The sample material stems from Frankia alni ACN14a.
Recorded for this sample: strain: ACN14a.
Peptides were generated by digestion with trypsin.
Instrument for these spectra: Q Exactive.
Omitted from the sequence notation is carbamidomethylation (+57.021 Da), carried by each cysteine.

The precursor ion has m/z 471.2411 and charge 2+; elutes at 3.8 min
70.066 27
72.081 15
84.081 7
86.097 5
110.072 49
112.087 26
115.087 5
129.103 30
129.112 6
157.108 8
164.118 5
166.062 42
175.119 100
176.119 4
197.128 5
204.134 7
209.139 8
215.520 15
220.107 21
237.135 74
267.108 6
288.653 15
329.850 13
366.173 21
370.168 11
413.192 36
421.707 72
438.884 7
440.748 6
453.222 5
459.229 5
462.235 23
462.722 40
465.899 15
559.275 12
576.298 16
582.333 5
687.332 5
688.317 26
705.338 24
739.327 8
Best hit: VHEGGMRR [98%]
Formula: C37H64N16O11S
Mass error: +1.6 ppm
Cleavages seen: 4 of 7
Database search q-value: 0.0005
Source protein: PemK-like protein (FRAAL0833, Q0RSG1)
Location: 189-196
Organism: Frankia alni
Stretches of unproven order: G4-R7
Fragment matches:
72.08,Imm-V
110.07,Imm-H
112.09,Imm-R-NH3
129.11,Imm-R
157.11,y(1)-H2O
175.12,y(1)
209.14,a(2)
237.14,b(2)
267.11,internal-HE
288.65,y(5)^2
366.17,b(3)
413.19,y(7)-NH3^2
421.71,y(7)^2
462.24,precursor-H2O^2
462.72,precursor-NH3^2
559.28,y(5)-NH3
576.30,y(5)
687.33,y(6)-H2O
688.32,y(6)-NH3
705.34,y(6)